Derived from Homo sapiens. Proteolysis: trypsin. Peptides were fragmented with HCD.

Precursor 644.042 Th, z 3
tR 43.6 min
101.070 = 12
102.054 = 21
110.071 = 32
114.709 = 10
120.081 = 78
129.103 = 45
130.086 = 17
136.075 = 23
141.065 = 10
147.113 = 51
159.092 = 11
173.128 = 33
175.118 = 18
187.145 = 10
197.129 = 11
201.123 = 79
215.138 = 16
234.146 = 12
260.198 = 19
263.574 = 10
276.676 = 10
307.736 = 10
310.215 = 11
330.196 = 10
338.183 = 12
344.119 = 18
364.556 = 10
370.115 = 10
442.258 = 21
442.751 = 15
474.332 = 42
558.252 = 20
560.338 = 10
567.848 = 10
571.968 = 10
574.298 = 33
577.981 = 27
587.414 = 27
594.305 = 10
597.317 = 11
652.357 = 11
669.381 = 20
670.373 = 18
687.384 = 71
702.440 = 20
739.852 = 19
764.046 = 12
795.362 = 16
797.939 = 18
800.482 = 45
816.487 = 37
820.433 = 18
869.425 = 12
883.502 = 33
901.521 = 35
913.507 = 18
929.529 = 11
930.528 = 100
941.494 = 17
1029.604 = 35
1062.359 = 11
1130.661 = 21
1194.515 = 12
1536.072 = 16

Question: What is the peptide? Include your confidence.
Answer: NPKFSILTVNNDITLLK
Estimated probability: 99%
Also possible: none close

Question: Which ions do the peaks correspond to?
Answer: 930.528: y8, 201.123: int. SI, 120.081: imm. F, 687.384: b6, 147.113: y1, 129.103: y1-H2O, 474.332: y4, 816.487: y7, 1029.604: y9, 901.521: b8, 173.128: int. SI-CO, 574.298: b5, 883.502: b8-H2O, 587.414: y5, 442.258: b8-H2O(2+), 1130.661: y10, 669.381: b6-H2O, 702.440: y6, 260.198: y2, 913.507: y8-NH3, 344.119: int. NND, 130.086: y1-NH3, 215.138: int. LT, 442.751: b8-NH3(2+), 197.129: int. LT-H2O, 187.145: y3(2+)

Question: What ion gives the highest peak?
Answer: Identity of m/z 930.528: y8 - the last 8 residues (NNDITLLK), charge 1+.

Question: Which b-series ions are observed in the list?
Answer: b5, b6 and b8.